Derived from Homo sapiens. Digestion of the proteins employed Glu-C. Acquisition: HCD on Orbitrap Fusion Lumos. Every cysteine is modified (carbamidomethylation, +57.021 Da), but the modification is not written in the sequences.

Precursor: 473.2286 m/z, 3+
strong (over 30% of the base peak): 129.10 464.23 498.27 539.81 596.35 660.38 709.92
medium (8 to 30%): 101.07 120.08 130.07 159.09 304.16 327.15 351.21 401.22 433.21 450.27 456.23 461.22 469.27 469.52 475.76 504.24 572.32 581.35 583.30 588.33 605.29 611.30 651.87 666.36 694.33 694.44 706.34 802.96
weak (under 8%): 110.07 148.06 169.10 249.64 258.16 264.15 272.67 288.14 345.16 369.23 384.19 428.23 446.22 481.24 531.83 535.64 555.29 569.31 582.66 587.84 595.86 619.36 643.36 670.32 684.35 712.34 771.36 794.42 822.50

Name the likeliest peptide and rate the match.
1. RGYSFTTTAERE (prob. 0.99)

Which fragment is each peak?
120.08 is immonium F, 148.06 is y1, 304.16 is y2, 345.16 is y6-NH3 2+, 433.21 is y3, 446.22 is b4-H2O, 464.23 is b4, 504.24 is y4, 583.30 is a5, 605.29 is y5, 611.30 is b5, 684.35 is a6, 694.33 is b6-H2O, 706.34 is y6, 712.34 is b6

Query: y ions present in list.
y1, y2, y3, y4, y5 and y6.

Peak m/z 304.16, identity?
The peak at m/z 304.16 belongs to y2, i.e. the last 2 residues (RE), charge 1+.

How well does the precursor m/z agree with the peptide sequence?
From the calculated m/z, 473.2284, an error of +0.4 ppm follows.